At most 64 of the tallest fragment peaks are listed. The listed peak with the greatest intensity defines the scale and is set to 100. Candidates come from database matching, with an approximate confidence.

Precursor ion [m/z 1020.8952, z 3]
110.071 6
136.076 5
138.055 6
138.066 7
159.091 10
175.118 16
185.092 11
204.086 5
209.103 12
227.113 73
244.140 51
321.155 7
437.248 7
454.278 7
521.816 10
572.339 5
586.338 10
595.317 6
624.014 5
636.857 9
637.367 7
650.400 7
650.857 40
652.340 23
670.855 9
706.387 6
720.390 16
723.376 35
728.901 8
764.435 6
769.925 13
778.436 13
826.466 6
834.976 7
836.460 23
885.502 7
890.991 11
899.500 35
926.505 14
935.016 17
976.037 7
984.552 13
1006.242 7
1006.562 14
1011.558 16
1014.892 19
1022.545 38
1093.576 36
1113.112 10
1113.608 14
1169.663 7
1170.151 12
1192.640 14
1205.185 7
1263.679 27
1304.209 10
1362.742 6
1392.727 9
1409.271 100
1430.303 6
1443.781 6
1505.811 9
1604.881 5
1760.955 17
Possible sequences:
* SRPLPVHVREEGVVLEAVAWLAGGTVYR, probability 0.99
PTMs: none
Calculated monoisotopic mass: 3059.6669 Da
Error: -1.0 ppm
Explained intensity: 86%
Bond coverage: 19 of 27
Order not shown by the fragments: S1-R2, P3-L4, P5-V6, H7-R9, G12-V13, G24-T25, V26-Y27
Marked peaks:
110.071 6 imm H
136.076 5 imm Y
138.055 6 ?
138.066 7 ?
159.091 10 imm W
175.118 16 y1
185.092 11 ?
204.086 5 ?
209.103 12 ?
227.113 73 b2-NH3
244.140 51 b2
321.155 7 y2-NH3
437.248 7 y3
454.278 7 b4
521.816 10 b9²⁺
572.339 5 ?
586.338 10 b10²⁺
595.317 6 y5
624.014 5 ?
636.857 9 ?
637.367 7 ?
650.400 7 b6
650.857 40 b11²⁺
652.340 23 y6
670.855 9 b12-NH3²⁺
706.387 6 ?
720.390 16 b13-NH3²⁺
723.376 35 y7
728.901 8 b13²⁺
764.435 6 ?
769.925 13 b14-NH3²⁺
778.436 13 b14²⁺
826.466 6 b15-NH3²⁺
834.976 7 b15²⁺
836.460 23 y8
885.502 7 ?
890.991 11 b16-NH3²⁺
899.500 35 b16²⁺
926.505 14 b17-NH3²⁺
935.016 17 b17²⁺
976.037 7 b18-NH3²⁺
984.552 13 b18²⁺
1006.242 7 ?
1006.562 14 ?
1011.558 16 b19-NH3²⁺
1014.892 19 parent-H2O³⁺
1022.545 38 y9
1093.576 36 y10
1113.112 10 b20²⁺
1113.608 14 b20²⁺ isotope
1169.663 7 b21²⁺
1170.151 12 ?
1192.640 14 y11
1205.185 7 ?
1263.679 27 y12
1304.209 10 y24²⁺
1362.742 6 ?
1392.727 9 y13
1409.271 100 y26²⁺
1430.303 6 ?
1443.781 6 b27²⁺
1505.811 9 y14
1604.881 5 y15
1760.955 17 y17

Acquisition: Derived from Homo sapiens. The proteins underwent trypsin digestion. For these spectra the fragmentation method was HCD.